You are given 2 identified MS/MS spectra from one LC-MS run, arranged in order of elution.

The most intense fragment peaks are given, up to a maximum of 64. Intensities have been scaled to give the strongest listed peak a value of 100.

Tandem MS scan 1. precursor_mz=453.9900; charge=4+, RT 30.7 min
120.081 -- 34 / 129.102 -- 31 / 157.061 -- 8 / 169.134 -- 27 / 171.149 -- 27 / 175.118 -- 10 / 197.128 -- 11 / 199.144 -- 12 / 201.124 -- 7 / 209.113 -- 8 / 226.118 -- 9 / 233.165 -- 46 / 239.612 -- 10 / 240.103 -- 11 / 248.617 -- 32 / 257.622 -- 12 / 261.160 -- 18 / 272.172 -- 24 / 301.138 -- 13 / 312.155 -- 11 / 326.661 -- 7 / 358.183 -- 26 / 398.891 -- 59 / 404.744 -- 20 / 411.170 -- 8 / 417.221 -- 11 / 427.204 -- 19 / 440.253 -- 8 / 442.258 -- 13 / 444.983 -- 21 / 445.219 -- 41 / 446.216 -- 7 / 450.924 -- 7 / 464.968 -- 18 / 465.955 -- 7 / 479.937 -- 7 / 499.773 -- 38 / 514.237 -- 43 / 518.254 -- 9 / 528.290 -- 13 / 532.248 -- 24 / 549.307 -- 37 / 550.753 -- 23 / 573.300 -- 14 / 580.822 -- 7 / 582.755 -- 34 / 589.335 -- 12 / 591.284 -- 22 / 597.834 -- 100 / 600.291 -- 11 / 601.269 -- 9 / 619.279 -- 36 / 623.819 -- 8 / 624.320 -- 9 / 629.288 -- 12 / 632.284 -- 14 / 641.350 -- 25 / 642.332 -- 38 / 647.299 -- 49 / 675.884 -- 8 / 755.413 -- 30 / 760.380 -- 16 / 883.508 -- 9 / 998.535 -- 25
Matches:
- RSNSSSPVDKLNQQPR [99%]
Fragment matches: 597.834 = y10 2+ | 398.891 = y10 3+ | 514.237 = b5-H2O | 445.219 = b4 | 499.773 = y8 2+ | 642.332 = y5 | 549.307 = y9 2+ | 619.279 = b6 | 755.413 = y6 | 169.134 = PV-CO internal | 358.183 = b3 | 641.350 = y11 2+ | 998.535 = y8 | 532.248 = b5 | 272.172 = y2 | 591.284 = a6 | 427.204 = b4-H2O | 442.258 = y7 2+ | 301.138 = b6-H2O 2+ | 528.290 = y4 | 257.622 = b5-H2O 2+ | 312.155 = PVD internal | 197.128 = PV internal | 417.221 = a4 | 175.118 = y1 | 601.269 = b6-H2O | 883.508 = y7 | 226.118 = QP internal | 440.253 = PVDK internal

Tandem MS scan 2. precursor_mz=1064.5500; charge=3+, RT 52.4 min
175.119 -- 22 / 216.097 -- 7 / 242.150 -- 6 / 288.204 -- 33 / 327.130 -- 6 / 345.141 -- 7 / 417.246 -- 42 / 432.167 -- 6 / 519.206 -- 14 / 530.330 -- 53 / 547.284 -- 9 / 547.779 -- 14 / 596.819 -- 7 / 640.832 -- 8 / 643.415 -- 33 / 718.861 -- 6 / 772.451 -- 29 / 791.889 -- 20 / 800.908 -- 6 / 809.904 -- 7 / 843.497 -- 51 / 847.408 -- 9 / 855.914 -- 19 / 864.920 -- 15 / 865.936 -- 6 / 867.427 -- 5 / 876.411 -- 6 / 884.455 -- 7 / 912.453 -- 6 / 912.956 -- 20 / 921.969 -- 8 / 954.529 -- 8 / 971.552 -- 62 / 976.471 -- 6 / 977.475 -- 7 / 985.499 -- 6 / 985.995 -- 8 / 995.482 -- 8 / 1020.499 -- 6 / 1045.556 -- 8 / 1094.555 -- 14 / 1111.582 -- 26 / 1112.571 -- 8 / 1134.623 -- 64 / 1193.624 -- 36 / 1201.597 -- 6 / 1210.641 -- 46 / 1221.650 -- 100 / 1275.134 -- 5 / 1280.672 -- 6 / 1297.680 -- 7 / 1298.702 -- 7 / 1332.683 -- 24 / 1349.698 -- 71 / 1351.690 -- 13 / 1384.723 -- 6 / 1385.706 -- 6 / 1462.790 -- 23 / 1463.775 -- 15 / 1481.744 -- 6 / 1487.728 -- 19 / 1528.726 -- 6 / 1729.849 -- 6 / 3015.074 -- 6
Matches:
- [Acetyl]-QTEELNKQVVSSSEQLQSYQAEIIELR [90%]
Fragment matches: 1221.650 = y10 | 1349.698 = y11 | 1134.623 = y9 | 971.552 = y8 | 530.330 = y4 | 843.497 = y7 | 417.246 = y3 | 1193.624 = b10-H2O | 288.204 = y2 | 643.415 = y5 | 772.451 = y6 | 1332.683 = y11-NH3 | 1462.790 = y12 | 175.119 = y1 | 912.956 = b16-H2O 2+ | 1094.555 = b9-H2O | 547.779 = b9-H2O 2+ | 954.529 = y8-NH3 | 1112.571 = b9 | 995.482 = b8-H2O | 640.832 = b11-H2O 2+ | 921.969 = b16 2+ | 985.995 = b17 2+ | 977.475 = b17-NH3 2+ | 216.097 = QS internal | 345.141 = SEQ internal | 1280.672 = b11-H2O | 327.130 = SEQ-H2O internal | 1385.706 = b12 | 242.150 = QL internal | 1201.597 = b21-H2O 2+ | 1020.499 = b18-H2O 2+ | 1729.849 = b15 | 867.427 = b7-H2O

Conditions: The analysed material came from Homo sapiens. Fragmentation: HCD.